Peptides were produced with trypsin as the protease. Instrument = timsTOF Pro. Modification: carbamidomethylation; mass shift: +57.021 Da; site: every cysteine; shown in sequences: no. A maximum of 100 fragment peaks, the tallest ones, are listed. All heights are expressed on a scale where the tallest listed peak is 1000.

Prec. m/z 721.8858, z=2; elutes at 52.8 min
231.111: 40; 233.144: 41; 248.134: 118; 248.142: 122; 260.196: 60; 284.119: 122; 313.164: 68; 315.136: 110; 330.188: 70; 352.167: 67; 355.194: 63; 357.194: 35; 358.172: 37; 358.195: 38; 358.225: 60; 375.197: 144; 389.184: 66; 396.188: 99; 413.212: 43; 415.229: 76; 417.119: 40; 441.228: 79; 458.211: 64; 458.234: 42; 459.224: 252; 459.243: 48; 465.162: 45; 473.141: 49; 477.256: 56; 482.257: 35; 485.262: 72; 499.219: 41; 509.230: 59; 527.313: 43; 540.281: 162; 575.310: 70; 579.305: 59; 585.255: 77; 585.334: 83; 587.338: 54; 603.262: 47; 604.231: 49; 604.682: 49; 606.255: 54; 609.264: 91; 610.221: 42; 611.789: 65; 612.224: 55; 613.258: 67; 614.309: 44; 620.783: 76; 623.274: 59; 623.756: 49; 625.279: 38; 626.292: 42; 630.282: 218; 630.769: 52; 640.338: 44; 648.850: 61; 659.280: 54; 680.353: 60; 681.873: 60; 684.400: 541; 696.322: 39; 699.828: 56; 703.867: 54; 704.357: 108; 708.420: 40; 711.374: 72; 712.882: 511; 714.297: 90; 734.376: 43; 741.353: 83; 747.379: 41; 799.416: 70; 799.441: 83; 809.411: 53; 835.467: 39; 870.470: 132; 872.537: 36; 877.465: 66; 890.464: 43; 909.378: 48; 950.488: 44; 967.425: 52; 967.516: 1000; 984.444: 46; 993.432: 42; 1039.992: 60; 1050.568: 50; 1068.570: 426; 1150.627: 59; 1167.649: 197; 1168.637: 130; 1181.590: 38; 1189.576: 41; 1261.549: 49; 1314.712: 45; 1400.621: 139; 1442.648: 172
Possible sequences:
* QFVTPADVVAGNPK | 99%
Precursor mass error: +0.4 ppm; Share of listed intensity explained: 46%; Cleavages seen: 9 of 13; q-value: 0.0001; Observed mass: 1441.757 Da; Order not fixed by the main ion series: V9-A10, G11-K14
Ion assignments: 415.229 = y4 | 585.334 = y6 | 684.400 = y7 | 799.441 = y8 | 870.470 = y9 | 967.516 = y10 | 1068.570 = y11 | 1167.649 = y12 | 1314.712 = y13 | 375.197 = b3 | 950.488 = y10-NH3 | 1050.568 = y11-H2O | 1150.627 = y12-NH3 | 575.310 = y12-H2O++ | 648.850 = y13-H2O++ | 357.194 = b3-H2O | 358.172 = b3-NH3 | 458.234 = b4-H2O | 459.224 = b4-NH3 | 741.353 = b7-H2O | 1181.590 = b12-H2O | 248.142 = a2 | 712.882 = precursor-H2O++ | 482.257 = int PADVV